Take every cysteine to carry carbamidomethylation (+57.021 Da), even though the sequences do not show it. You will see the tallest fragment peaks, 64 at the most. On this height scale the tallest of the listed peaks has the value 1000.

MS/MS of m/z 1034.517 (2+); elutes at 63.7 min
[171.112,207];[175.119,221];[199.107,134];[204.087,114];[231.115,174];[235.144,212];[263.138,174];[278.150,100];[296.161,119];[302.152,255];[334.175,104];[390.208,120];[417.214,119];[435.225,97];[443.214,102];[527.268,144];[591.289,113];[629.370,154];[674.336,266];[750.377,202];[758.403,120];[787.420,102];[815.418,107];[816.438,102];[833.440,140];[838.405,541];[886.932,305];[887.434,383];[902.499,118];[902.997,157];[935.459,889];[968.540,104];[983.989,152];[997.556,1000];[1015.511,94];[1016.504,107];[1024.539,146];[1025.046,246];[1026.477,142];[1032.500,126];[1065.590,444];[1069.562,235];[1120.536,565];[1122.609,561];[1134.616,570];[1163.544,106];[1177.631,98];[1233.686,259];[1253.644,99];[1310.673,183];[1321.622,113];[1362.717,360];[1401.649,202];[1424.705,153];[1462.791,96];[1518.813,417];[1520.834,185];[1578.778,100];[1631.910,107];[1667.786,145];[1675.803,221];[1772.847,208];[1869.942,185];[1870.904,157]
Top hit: VMAVNENGMGPPLEGTNPIK [firm]
Molecular formula: C88H146N24O29S2
Cleavages seen: 10 of 19
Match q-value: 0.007
Neutral mass: 2067.019 Da
Explained peaks: 231.115: b2; 302.152: b3; 758.403: y7; 968.540: y9; 1065.590: y10; 1122.609: y11; 1253.644: y12; 1310.673: y13; 1424.705: y14; 1667.786: y16
Probably mixed in: TPPPPPVFDPSSYPTGQQR, 2+, precursor 1034.51. Ions: 175.119: y1; 199.107: b2; 296.161: b3; 1120.536: y10; 1675.803: y15; 1772.847: y16

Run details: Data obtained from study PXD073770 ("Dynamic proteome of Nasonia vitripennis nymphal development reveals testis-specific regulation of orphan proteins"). Organism of origin: Nasonia vitripennis. The protein sample was treated with trypsin for digestion. Note that the instrument was Q Exactive HF.